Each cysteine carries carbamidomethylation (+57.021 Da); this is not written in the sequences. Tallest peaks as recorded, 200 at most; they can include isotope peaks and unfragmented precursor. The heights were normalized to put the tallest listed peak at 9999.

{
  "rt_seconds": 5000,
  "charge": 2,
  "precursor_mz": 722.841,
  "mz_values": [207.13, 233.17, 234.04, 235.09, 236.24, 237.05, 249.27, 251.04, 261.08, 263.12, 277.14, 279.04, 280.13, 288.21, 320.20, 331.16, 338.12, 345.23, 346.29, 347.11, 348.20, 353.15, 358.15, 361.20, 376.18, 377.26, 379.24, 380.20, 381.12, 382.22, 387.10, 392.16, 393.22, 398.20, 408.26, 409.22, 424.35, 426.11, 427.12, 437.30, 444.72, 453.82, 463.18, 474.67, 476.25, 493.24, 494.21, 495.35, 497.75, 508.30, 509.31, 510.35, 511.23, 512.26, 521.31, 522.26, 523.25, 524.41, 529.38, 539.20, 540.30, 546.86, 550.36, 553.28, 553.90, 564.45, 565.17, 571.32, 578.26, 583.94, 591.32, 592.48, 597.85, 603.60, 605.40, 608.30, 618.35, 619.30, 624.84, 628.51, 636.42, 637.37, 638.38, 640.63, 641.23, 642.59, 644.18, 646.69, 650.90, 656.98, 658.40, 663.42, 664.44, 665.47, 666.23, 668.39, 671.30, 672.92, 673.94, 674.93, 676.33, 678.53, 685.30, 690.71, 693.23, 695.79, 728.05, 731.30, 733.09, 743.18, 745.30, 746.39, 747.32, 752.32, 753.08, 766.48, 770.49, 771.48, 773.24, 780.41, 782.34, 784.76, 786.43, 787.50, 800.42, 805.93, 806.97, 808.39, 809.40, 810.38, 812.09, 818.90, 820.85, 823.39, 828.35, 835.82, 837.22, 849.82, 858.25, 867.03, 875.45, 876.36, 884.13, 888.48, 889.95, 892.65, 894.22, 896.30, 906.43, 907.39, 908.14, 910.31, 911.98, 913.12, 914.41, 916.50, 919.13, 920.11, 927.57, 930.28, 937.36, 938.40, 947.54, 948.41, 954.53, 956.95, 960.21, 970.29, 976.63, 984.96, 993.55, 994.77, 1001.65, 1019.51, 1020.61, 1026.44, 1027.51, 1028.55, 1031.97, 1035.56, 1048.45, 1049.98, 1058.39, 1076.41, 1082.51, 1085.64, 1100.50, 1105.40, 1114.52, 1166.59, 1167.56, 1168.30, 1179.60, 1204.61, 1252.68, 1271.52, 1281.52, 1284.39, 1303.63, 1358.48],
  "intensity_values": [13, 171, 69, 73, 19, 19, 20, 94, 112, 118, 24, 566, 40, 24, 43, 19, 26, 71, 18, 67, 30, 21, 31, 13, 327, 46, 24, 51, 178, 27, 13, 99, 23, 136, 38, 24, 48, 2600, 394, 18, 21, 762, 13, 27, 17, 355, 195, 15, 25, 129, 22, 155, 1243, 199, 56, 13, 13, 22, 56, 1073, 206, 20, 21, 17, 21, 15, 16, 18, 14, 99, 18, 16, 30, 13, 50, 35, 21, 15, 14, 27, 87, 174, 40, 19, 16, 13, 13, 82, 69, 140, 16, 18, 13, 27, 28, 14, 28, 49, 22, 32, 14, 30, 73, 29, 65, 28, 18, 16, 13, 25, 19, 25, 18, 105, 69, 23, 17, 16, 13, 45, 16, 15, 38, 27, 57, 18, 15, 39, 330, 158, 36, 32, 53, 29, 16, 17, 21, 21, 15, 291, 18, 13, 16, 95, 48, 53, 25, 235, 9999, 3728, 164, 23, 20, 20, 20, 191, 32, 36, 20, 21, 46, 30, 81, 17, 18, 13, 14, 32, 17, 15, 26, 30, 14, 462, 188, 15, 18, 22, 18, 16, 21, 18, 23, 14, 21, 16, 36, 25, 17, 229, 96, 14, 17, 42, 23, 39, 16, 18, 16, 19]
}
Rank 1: YDFLPGDEYGLR
Posterior probability: 99%
Elemental formula: C67H93N15O21
Theoretical neutral mass: 1443.6670 Da
Intensity explained: 73%
Bond coverage: 4 of 11
Order not shown by the fragments: Y1-D2, G6-R12
Ions assigned: 809.40 is y7, 906.43 is y8, 453.82 is y8²⁺, 1019.51 is y9, 1166.59 is y10, 279.04 is b2, 426.11 is b3, 539.20 is b4, 511.23 is a4, 427.12 is b3 M+1, 540.30 is b4 M+1, 810.38 is y7 M+1, 907.39 is y8 M+1, 1020.61 is y9 M+1, 1167.56 is y10 M+1

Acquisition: Species in the dataset: Mesomycoplasma hyopneumoniae 232 and Mycoplasma feriruminatoris. Experimental condition: strain: 232; material: cells; medium: Hayflick medium without glucose with 0.5% sodium pyruvate; time: 48 h growth. The proteins had been digested by trypsin. Instrument used: LTQ Orbitrap Velos. Fragmentation used: CID. MS2 resolution: low (0.5 m/z tolerance).